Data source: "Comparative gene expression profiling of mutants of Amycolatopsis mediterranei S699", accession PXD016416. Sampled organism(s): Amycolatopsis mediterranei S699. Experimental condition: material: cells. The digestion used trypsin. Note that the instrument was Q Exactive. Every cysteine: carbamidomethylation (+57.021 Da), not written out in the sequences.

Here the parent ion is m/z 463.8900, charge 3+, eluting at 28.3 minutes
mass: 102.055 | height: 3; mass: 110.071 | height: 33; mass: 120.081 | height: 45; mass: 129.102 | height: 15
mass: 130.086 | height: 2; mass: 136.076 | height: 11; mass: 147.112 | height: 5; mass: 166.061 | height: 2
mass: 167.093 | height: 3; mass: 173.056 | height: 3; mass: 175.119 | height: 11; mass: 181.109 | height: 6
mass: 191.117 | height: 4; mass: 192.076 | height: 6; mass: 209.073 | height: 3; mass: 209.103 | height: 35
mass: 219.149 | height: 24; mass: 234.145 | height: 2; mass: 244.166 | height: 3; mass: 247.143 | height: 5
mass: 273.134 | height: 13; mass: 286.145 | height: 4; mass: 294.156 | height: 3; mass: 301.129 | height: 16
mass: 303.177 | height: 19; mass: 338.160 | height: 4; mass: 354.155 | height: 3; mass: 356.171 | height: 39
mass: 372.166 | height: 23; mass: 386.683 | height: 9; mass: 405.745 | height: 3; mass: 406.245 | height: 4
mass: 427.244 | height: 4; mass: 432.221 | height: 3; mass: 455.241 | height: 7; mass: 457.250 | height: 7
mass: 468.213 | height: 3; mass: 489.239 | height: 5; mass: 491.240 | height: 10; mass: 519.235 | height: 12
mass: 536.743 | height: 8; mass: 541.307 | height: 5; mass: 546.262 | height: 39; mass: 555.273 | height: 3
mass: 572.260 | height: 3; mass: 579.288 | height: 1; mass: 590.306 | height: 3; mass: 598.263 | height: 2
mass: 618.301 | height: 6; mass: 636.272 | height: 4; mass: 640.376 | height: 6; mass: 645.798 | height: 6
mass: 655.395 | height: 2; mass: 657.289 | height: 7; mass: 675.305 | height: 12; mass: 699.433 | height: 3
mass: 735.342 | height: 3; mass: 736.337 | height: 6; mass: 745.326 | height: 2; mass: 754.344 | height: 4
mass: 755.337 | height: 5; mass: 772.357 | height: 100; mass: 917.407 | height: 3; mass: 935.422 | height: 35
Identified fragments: 175.119 [y1 +R], 303.177 [y2 +Q], 432.221 [y3 +E], 489.239 [y4 +G], 546.262 [y5 +G], 675.305 [y6 +E], 338.160 [y6²⁺], 772.357 [y7 +P], 386.683 [y7²⁺], 935.422 [y8 +Y], 468.213 [y8²⁺], 536.743 [y9²⁺ +H], 572.260 [y10²⁺ +A], 645.798 [y11²⁺ +F], 247.143 [b2 +VF], 455.241 [b4 +AH], 618.301 [b5 +Y], 657.289 [y6-H2O], 754.344 [y7-H2O], 755.337 [y7-NH3], 917.407 [y8-H2O], 219.149 [a2], 427.244 [a4], 590.306 [a5], 181.109 [int(AH-CO)], 209.103 [int(AH)], 273.134 [int(HY-CO)], 301.129 [int(HY)], 356.171 [int(FAH)], 372.166 [int(AHY)], 519.235 [int(FAHY)], 102.055 [imm(E)], 110.071 [imm(H)], 120.081 [imm(F)], 136.076 [imm(Y)]
Best hit: VFAHYPEGGEQR 99%
Calculated monoisotopic mass: 1388.6473 Da; Error: +0.6 ppm; Matched intensity: 83%; Cleavages seen: 11 of 11; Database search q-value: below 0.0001; Protein: Tryptophan 2,3-dioxygenase (kynA, A0A9R0P3N4); Position in protein: 133-144; Neutral mass: 1388.648 Da; Residues whose order the peaks leave open: none